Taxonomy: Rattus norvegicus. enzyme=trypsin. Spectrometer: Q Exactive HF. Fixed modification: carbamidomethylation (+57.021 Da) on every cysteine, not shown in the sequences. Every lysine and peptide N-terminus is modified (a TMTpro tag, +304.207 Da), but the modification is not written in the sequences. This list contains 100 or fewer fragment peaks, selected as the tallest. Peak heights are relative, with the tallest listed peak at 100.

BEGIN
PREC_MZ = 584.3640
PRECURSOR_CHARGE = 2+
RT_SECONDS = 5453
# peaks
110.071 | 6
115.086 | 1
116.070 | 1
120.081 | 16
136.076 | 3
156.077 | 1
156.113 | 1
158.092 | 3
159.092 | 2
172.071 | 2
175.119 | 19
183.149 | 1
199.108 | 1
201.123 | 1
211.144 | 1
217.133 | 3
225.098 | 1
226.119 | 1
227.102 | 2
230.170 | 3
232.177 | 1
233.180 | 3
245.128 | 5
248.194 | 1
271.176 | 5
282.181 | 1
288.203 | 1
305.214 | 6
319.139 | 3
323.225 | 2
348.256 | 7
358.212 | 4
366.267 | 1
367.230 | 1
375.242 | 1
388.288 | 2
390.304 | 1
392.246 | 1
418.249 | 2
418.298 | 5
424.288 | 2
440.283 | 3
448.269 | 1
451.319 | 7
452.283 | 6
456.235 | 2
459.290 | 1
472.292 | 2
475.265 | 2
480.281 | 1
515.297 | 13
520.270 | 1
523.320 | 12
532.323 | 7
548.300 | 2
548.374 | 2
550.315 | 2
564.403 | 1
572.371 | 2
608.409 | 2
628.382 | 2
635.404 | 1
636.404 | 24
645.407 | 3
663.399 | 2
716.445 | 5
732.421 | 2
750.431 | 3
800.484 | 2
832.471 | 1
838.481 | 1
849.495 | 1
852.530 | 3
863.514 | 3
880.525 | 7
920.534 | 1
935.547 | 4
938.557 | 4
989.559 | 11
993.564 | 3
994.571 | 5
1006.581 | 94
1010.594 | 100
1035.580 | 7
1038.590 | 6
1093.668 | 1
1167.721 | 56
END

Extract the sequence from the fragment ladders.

The uncharged mass of the precursor at m/z 584.3640 (2+) is 1166.713 Da.

y ions: C-terminus first, starting mass water plus a proton (19.018):
y1 175.119: +156.101 = R
y2 288.203: +113.084 = L/I
y4 532.323: +244.120 = maybe F + P, or L/I + M; order not shown
y5 645.407: +113.084 = L/I
y6 716.445: +71.038 = A
Last y ion to MH+: 451.28 = F with the terminal +304.21

Take a proton (1.007) as the start and read the b series from the N-terminus:
b1 452.283: +451.276 = F with the terminal +304.21
b2 523.320: +71.037 = A
b3 636.404: +113.084 = L/I
b5 880.525: +244.121 = maybe F + P, or L/I + M; order not shown
How far from the last b ion to MH+ minus water? 269.19 = maybe L/I + R; order not shown

These steps get as far as FAL[gap 244.121]LR, leaving the gaps open. Each L may be isoleucine.

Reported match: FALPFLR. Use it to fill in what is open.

244.121 Da is PF, whose residues add up to 244.121.
Peptide mass: 1166.714 Da (calculated).

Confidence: high
What each peak is: 120.081 -> F immonium | 158.092 -> y1-NH3+ | 175.119 -> y1+ | 271.176 -> y2-NH3+ | 282.181 -> int ALP | 288.203 -> y2+ | 305.214 -> intact tag | 358.212 -> int LPF | 418.249 -> y3-NH3+ | 424.288 -> a1+ | 452.283 -> b1+ | 515.297 -> y4-NH3+ | 523.320 -> b2+ | 532.323 -> y4+ | 608.409 -> a3+ | 628.382 -> y5-NH3+ | 636.404 -> b3+ | 645.407 -> y5+ | 716.445 -> y6+ | 852.530 -> a5+ | 880.525 -> b5+ | 1167.721 -> p+